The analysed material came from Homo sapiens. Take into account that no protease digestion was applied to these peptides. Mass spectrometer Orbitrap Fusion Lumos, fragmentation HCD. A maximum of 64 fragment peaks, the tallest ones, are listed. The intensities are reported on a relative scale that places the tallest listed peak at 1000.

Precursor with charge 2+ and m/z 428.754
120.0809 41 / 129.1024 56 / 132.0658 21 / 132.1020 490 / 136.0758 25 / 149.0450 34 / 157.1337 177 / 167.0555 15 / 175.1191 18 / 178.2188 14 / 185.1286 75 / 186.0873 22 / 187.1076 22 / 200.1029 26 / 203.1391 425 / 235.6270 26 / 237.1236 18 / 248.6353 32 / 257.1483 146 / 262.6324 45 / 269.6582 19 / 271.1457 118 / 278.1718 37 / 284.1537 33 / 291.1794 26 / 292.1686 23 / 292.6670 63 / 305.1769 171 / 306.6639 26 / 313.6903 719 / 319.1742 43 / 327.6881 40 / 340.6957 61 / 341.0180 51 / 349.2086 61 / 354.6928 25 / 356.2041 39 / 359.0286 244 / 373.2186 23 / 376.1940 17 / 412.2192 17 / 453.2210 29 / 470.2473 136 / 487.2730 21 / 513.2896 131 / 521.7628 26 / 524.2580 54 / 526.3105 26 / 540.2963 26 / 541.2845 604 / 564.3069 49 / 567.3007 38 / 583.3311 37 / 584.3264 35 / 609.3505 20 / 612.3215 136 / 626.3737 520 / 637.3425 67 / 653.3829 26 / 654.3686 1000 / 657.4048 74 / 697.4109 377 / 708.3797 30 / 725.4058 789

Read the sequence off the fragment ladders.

The 2+ precursor at m/z 428.754 corresponds to a neutral mass of 855.493 Da.

y-ion ladder, read starting at the C-terminus, from H2O plus a proton (19.018):
y1 132.1020: +113.0842 = L/I
y2 203.1391: +71.0371 = A
y ion 657.4048: +454.2657 = residues not identified by this step
Intact peptide (MH+) less the final y ion: 199.10 = a gap, perhaps A + Q

Reading from the N-terminal end, the b series starts at a proton (1.007):
b2 200.1029: +199.0956 = a gap, perhaps A + Q
b3 356.2041: +156.1012 = R
b4 470.2473: +114.0432 = N
b5 541.2845: +71.0372 = A
b6 654.3686: +113.0841 = L/I
b7 725.4058: +71.0372 = A
Between the last b ion and the whole peptide (MH+ - H2O): 113.08 = L/I

That gives [199.0956]RNALAL; these steps do not settle the rest. Leu and Ile weigh the same, so both are written L.

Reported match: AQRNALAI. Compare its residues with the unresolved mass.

- AQ: calculated 199.096, observed 199.0956
Calculated mass 855.493 Da; observed 855.493 Da.

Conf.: 99%
Explained peaks: {"654.3686": "b6", "725.4058": "b7", "541.2845": "b5", "626.3737": "a6", "132.1020": "y1", "203.1391": "y2", "697.4109": "a7", "470.2473": "b4", "513.2896": "a5", "271.1457": "b5²⁺", "185.1286": "y2-H2O", "657.4048": "y6", "637.3425": "b6-NH3", "524.2580": "b5-NH3", "262.6324": "b5-NH3²⁺", "319.1742": "b6-NH3²⁺", "327.6881": "b6²⁺", "356.2041": "b3", "708.3797": "b7-NH3", "453.2210": "b4-NH3", "200.1029": "b2", "235.6270": "b4²⁺", "354.6928": "b7-NH3²⁺", "186.0873": "internal-NA"}